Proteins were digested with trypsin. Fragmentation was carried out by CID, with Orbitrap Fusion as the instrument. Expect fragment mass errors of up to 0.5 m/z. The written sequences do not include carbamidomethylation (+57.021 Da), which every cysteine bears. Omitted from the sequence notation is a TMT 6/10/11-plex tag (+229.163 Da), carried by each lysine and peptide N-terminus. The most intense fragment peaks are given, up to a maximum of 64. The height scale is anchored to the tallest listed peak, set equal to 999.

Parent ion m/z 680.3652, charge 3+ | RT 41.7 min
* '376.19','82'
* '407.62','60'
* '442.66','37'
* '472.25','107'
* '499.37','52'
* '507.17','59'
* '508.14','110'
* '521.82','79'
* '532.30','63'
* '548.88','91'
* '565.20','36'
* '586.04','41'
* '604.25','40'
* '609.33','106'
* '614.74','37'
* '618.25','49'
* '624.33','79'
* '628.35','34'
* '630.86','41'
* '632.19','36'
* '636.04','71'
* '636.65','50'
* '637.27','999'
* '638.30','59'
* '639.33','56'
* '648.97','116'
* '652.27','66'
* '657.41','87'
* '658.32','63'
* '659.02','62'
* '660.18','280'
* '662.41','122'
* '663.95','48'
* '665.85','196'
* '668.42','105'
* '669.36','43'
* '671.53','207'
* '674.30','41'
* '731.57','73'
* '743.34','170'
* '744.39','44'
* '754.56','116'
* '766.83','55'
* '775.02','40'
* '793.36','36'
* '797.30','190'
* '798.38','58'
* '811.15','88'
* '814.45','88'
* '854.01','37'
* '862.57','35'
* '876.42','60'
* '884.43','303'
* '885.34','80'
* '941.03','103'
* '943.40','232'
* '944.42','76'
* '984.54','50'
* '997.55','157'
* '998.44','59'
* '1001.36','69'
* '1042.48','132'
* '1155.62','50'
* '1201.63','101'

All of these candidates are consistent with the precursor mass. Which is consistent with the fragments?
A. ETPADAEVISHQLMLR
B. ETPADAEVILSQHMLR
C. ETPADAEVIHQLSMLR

ETPADAEVISHQLMLR, listed as A.

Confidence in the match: 99%
Interpreted peaks: [(442.66, "y7^2+"), (472.25, "b7^2+"), (499.37, "y8^2+"), (532.30, "y4"), (548.88, "y9^2+"), (628.35, "b4"), (648.97, "y11^2+"), (743.34, "b5"), (744.39, "b5 isotope"), (754.56, "b12^2+"), (797.30, "y6"), (798.38, "y6 isotope"), (811.15, "b13^2+"), (814.45, "b6"), (876.42, "b14^2+"), (884.43, "y7"), (885.34, "y7 isotope"), (943.40, "b7"), (944.42, "b7 isotope"), (997.55, "y8"), (998.44, "y8 isotope"), (1042.48, "b8"), (1155.62, "b9")]